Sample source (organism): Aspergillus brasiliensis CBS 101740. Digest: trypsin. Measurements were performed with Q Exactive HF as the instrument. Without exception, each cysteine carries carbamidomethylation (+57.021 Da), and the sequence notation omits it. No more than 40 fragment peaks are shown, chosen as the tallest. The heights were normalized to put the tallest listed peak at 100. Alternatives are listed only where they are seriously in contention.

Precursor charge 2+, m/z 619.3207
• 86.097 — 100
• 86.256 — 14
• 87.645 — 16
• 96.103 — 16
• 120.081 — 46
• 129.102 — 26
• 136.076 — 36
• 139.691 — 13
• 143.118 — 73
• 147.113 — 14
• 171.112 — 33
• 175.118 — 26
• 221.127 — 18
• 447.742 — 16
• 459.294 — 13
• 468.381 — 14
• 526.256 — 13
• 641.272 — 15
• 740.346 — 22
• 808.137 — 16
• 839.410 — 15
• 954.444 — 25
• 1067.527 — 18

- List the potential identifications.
  1. GILDVVDSYEK - 99%

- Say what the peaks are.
  86.097 [imm(L/I)], 143.118 [a2], 136.076 [imm(Y)], 171.112 [b2], 129.102 [y1-H2O], 954.444 [y8], 740.346 [y6], 1067.527 [y9], 641.272 [y5], 839.410 [y7], 147.113 [y1], 526.256 [y4]

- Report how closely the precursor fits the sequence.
  theoretical_mz=619.3192; error=+2.5 ppm.

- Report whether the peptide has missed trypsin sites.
  The peptide contains none.

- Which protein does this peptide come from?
  Uncharacterized protein (ASPBRDRAFT_51720, A0A1L9UWX1), residues 483 to 493.

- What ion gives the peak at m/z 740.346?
  m/z: 740.346 | Ion: y6 | Description: the last 6 residues (VDSYEK), charge 1+